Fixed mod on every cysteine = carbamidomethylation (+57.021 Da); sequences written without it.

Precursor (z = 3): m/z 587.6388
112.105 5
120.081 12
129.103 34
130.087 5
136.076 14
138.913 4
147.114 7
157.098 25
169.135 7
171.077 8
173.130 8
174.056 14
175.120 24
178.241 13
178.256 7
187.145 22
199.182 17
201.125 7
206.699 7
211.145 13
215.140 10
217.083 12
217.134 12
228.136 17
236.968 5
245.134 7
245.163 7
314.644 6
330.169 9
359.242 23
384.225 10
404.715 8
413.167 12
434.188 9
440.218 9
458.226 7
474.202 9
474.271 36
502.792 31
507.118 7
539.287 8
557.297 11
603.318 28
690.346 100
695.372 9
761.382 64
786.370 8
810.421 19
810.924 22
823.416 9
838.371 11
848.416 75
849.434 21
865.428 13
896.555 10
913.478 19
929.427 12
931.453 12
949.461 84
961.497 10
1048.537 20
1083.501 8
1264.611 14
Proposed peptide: GVVGALSEVTSASEDALR
Reliability: 99%
Theoretical neutral mass: 1759.8952 Da
Error: -0.4 ppm
Intensity explained: 56%
Backbone bonds with an ion: 12 of 17
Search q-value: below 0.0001
From protein: Lysophospholipid acyltransferase 5 (mboa-6, O01925)
Position in protein: 2-19
Taxon: Caenorhabditis elegans
Neutral mass: 1759.895 Da
Marked peaks:
690.346	y6+
949.461	y9+
848.416	y8+
761.382	y7+
474.271	y4+
129.103	a2+
603.318	y5+
157.098	b2+
175.120	y1+
359.242	y3+
1048.537	y10+
228.136	internal-VGA
1264.611	y12+
931.453	y9-H2O+
217.083	internal-SE
384.225	b5+
695.372	b8-H2O+
330.169	internal-LSE
173.130	internal-LS-CO
201.125	internal-LS

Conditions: Species of origin: Caenorhabditis elegans. Experimental condition: material: whole body; genotype: wild type; treatment: Pseudomonas lurida MYb11; time: 12 h post L4 (young adult); medium: peptone-free medium plates. The protease here was trypsin. Instrument = Orbitrap Fusion Lumos; fragmentation = HCD.